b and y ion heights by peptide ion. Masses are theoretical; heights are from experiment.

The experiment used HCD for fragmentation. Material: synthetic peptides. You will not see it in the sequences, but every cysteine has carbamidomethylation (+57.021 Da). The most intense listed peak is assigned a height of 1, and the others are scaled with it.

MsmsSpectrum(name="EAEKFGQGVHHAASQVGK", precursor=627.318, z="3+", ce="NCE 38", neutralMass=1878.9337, msms=[
    (147.113, 0.44, "y1"),
    (201.087, 0.25, "b2"),
    (204.134, 1.00, "y2"),
    (303.203, 0.33, "y3"),
    (330.130, 0.05, "b3"),
    (399.217, 0.32, "y8²⁺"),
    (431.261, 0.03, "y4"),
    (467.746, 0.16, "y9²⁺"),
    (518.293, 0.15, "y5"),
    (545.791, 0.03, "y11²⁺"),
    (589.330, 0.27, "y6"),
    (605.293, 0.13, "b5"),
    (610.794, 0.05, "b11²⁺"),
    (638.331, 0.24, "y13²⁺"),
    (646.313, 0.04, "b12²⁺"),
    (660.367, 0.44, "y7"),
    (681.831, 0.03, "b13²⁺"),
    (711.865, 0.37, "y14²⁺"),
    (725.347, 0.12, "b14²⁺"),
    (775.913, 0.10, "y15²⁺"),
    (789.376, 0.04, "b15²⁺"),
    (790.373, 0.09, "b7"),
    (797.426, 0.39, "y8"),
    (934.485, 0.13, "y9"),
    (946.463, 0.05, "b9"),
    (1083.522, 0.09, "b10"),
    (1090.575, 0.04, "y11")
])

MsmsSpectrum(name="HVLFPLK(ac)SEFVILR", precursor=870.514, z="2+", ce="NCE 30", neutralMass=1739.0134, msms=[
    (175.119, 0.06, "y1"),
    (237.135, 0.92, "b2"),
    (288.203, 0.02, "y2"),
    (350.219, 0.41, "b3"),
    (401.287, 0.03, "y3"),
    (497.287, 0.41, "b4"),
    (622.374, 0.12, "y10²⁺"),
    (647.424, 0.04, "y5"),
    (695.908, 0.07, "y11²⁺"),
    (707.424, 0.02, "b6"),
    (863.499, 0.11, "y7"),
    (877.529, 0.04, "b7"),
    (1033.604, 0.06, "y8"),
    (1146.688, 0.05, "y9"),
    (1243.741, 1.00, "y10"),
    (1390.809, 0.36, "y11"),
    (1503.893, 0.58, "y12"),
    (1602.962, 0.05, "y13")
])

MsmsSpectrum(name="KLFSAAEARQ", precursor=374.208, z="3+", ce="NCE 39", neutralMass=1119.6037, msms=[
    (147.076, 0.32, "y1"),
    (242.186, 0.07, "b2"),
    (303.178, 0.10, "y2"),
    (374.215, 1.00, "y3"),
    (389.255, 0.05, "b3"),
    (440.220, 0.02, "y8²⁺"),
    (476.287, 0.06, "b4"),
    (503.257, 0.43, "y4"),
    (547.324, 0.10, "b5"),
    (574.294, 0.18, "y5"),
    (618.361, 0.02, "b6"),
    (645.331, 0.02, "y6"),
    (732.363, 0.01, "y7")
])